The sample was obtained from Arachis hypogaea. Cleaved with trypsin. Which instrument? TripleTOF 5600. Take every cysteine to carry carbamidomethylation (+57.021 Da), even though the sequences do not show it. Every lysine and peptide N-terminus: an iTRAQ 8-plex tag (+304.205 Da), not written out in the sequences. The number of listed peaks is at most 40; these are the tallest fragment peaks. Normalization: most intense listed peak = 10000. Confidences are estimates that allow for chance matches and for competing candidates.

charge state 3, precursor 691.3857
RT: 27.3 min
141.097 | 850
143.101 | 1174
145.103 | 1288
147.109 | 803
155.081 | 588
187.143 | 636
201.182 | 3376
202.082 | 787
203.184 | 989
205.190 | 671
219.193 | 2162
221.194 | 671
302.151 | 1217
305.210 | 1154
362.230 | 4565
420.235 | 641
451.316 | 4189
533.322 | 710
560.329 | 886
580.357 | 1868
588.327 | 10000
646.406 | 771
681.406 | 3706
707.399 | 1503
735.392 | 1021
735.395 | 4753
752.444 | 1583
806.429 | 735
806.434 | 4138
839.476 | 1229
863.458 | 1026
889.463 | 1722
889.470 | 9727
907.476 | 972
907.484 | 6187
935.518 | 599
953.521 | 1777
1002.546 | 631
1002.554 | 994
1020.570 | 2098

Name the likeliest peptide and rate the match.
GPEFATIVNSATEK
Assignment confidence: almost certain

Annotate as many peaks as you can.
451.316  y1 +K
580.357  y2 +E
681.406  y3 +T
752.444  y4 +A
839.476  y5 +S
420.235  y5^2+
953.521  y6 +N
362.230  b1 +G
588.327  b3 +PE
735.395  b4 +F
806.434  b5 +A
907.484  b6 +T
1020.570  b7 +I
935.518  y6-H2O
889.470  b6-H2O
1002.554  b7-H2O
560.329  a3
707.399  a4
202.082  int(NS)
305.210  whole tag

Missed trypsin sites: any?
No site was missed.

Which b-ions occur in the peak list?
b1, b3, b4, b5, b6 and b7.

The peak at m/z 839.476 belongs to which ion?
At m/z 839.476 the ion is y5, which denotes the last 5 residues (SATEK), charge 1+.